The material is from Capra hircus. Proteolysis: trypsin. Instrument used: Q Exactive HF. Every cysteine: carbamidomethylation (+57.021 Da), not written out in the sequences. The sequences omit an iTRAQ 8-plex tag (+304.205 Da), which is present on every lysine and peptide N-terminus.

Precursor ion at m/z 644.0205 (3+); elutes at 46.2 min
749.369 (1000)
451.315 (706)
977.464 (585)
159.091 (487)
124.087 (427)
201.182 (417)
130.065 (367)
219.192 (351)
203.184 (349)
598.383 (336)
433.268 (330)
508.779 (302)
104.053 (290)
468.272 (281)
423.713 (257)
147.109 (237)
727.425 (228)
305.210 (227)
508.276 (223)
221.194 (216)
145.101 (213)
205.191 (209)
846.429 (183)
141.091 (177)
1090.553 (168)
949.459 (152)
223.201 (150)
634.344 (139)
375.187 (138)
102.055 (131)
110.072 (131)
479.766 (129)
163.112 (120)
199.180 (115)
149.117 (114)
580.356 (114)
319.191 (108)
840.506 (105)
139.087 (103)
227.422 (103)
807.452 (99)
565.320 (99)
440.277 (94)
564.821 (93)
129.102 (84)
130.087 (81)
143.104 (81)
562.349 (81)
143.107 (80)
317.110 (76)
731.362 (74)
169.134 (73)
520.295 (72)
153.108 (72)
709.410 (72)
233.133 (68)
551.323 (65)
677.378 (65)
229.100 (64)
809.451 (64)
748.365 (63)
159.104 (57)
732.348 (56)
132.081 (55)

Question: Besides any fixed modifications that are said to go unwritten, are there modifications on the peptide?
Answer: Nope.

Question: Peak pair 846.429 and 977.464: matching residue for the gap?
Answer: The residue mass of methionine (M) is 131.040, which matches the gap of 131.035.

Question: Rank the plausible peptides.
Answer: QSNDPMLIEFK (prob. 0.99)

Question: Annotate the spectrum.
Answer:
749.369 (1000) [b4]
451.315 (706) [y1]
977.464 (585) [b6]
159.091 (487) [unknown]
124.087 (427) [unknown]
201.182 (417) [unknown]
130.065 (367) [unknown]
219.192 (351) [unknown]
203.184 (349) [unknown]
598.383 (336) [y2]
433.268 (330) [b1]
508.779 (302) [unknown]
104.053 (290) [imm(M)]
468.272 (281) [unknown]
423.713 (257) [unknown]
147.109 (237) [unknown]
727.425 (228) [y3]
305.210 (227) [cleaved tag]
508.276 (223) [unknown]
221.194 (216) [unknown]
145.101 (213) [unknown]
205.191 (209) [unknown]
846.429 (183) [b5]
141.091 (177) [unknown]
1090.553 (168) [b7]
949.459 (152) [unknown]
223.201 (150) [unknown]
634.344 (139) [b3]
375.187 (138) [unknown]
102.055 (131) [imm(E)]
110.072 (131) [unknown]
479.766 (129) [unknown]
163.112 (120) [unknown]
199.180 (115) [unknown]
149.117 (114) [unknown]
580.356 (114) [unknown]
319.191 (108) [unknown]
840.506 (105) [y4]
139.087 (103) [unknown]
227.422 (103) [unknown]
807.452 (99) [unknown]
565.320 (99) [unknown]
440.277 (94) [unknown]
564.821 (93) [unknown]
129.102 (84) [unknown]
130.087 (81) [unknown]
143.104 (81) [unknown]
562.349 (81) [unknown]
143.107 (80) [unknown]
317.110 (76) [internal SND]
731.362 (74) [b4-H2O]
169.134 (73) [unknown]
520.295 (72) [b2]
153.108 (72) [unknown]
709.410 (72) [y3-H2O]
233.133 (68) [unknown]
551.323 (65) [unknown]
677.378 (65) [unknown]
229.100 (64) [unknown]
809.451 (64) [unknown]
748.365 (63) [unknown]
159.104 (57) [unknown]
732.348 (56) [b4-NH3]
132.081 (55) [unknown]

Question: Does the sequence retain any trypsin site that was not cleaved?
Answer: No, none.

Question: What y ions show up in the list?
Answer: y1, y2, y3 and y4.